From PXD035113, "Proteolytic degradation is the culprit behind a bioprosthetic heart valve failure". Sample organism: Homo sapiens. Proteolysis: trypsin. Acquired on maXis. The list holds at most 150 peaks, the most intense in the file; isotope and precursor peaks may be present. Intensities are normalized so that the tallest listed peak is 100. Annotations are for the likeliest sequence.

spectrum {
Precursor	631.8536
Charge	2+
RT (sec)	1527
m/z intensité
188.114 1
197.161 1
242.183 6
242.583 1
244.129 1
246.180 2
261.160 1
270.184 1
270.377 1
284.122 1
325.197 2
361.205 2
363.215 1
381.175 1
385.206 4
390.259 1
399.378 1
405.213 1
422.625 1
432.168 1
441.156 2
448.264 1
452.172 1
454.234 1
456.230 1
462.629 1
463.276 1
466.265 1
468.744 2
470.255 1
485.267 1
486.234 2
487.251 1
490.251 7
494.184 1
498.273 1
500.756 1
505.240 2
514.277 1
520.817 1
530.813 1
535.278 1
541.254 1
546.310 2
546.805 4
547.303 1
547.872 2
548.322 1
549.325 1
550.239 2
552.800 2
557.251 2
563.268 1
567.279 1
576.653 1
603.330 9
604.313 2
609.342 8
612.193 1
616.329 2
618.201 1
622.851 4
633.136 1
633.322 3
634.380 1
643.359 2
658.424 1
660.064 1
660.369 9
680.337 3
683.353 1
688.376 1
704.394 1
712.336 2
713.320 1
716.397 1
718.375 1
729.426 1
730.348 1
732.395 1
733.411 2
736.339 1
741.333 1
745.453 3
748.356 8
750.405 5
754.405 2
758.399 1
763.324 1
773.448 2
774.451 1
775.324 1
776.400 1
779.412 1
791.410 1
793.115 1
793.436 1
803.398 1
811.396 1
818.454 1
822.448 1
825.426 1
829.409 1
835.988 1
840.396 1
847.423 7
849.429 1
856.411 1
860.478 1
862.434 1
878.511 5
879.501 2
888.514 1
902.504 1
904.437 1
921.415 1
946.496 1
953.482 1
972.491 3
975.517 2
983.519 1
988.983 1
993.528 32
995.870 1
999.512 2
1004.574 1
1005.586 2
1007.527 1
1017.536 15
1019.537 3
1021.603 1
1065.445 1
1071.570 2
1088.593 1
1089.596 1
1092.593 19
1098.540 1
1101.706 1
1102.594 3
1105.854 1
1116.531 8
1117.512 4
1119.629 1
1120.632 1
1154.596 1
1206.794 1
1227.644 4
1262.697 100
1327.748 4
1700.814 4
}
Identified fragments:
  246.180 y2+ +VK
  361.205 y3+ +D
  490.251 y4+ +E
  603.330 y5+ +L
  750.405 y6+ +F
  878.511 y7+ +K
  993.528 y8+ +D
  1092.593 y9+ +V
  546.805 y9++
  270.184 b2+ +(cam)-LV
  385.206 b3+ +D
  660.369 b5+ +KF
  773.448 b6+ +L
  902.504 b7+ +E
  1017.536 b8+ +D
  732.395 y6-H2O+
  860.478 y7-H2O+
  975.517 y8-H2O+
  999.512 b8-H2O+
  500.756 b8-NH3++
  242.183 a2+
  622.851 prec-H2O++
  1262.697 prec+
  547.303 y9++ iso1
  774.451 b6+ iso1
Interpretation: (cam)-LVDKFLEDVK - very likely
Modified residues: carbamidomethylation on the N-terminus
Formula: C58H95N13O18
Calculated mass: 1261.6918 Da
Mass error: +0.7 ppm
Matched intensity: 56%
Protein match: Alpha-1-antitrypsin (SERPINA1, P01009)